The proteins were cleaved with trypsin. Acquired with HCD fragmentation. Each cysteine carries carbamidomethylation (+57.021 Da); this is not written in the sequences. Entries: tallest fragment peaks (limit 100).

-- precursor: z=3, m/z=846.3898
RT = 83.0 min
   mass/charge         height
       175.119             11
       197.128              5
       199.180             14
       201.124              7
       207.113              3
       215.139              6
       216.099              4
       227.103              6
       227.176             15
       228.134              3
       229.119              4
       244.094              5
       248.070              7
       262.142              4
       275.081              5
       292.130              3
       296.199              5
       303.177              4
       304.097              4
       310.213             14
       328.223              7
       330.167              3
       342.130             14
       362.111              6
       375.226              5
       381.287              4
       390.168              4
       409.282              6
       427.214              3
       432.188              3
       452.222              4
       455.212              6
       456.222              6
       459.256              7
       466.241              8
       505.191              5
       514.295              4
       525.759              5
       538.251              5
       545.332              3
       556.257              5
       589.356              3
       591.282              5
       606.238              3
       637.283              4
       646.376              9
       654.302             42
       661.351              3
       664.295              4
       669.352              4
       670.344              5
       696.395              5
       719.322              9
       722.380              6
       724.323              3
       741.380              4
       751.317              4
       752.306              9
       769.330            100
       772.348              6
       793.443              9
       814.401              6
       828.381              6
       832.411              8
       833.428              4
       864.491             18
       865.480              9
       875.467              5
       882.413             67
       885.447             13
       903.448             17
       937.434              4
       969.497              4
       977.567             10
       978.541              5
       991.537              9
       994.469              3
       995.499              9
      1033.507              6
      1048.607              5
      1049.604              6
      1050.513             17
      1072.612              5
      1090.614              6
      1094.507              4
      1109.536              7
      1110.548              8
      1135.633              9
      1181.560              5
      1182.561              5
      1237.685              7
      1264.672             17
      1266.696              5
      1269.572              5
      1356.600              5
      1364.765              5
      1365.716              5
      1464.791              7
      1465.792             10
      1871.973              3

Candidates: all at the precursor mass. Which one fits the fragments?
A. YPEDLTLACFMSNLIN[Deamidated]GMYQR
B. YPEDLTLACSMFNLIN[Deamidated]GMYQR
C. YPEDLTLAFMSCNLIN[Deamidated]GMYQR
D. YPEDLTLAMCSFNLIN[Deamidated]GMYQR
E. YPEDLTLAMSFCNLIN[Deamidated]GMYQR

Result: C, YPEDLTLAFMSCNLIN[Deamidated]GMYQR.

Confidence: 0.99
Fragment ions: y1 = 175.119; int. LT-H2O = 197.128; int. LI-CO = 199.180; int. DL-CO = 201.124; int. LT = 215.139; int. PE = 227.103; int. LI = 227.176; int. NL = 228.134; int. DL = 229.119; int. SC = 248.070; int. CN = 275.081; int. YQ = 292.130; y2 = 303.177; int. N[Deamidated]GM = 304.097; int. LTL-H2O = 310.213; int. LTL = 328.223; int. DLT = 330.167; int. PED = 342.130; int. SCN = 362.111; b3 = 390.168; int. PEDL = 455.212; y3 = 466.241; b4 = 505.191; y5-NH3 = 637.283; y5 = 654.302; b6 = 719.322; y6-NH3 = 752.306; y6 = 769.330; b7-H2O = 814.401; b7 = 832.411; y7 = 882.413; b8 = 903.448; y8 = 995.499; b9 = 1050.513; y9 = 1109.536; y9 13C = 1110.548; b10 = 1181.560; b10 13C = 1182.561; y10 = 1269.572; y11 = 1356.600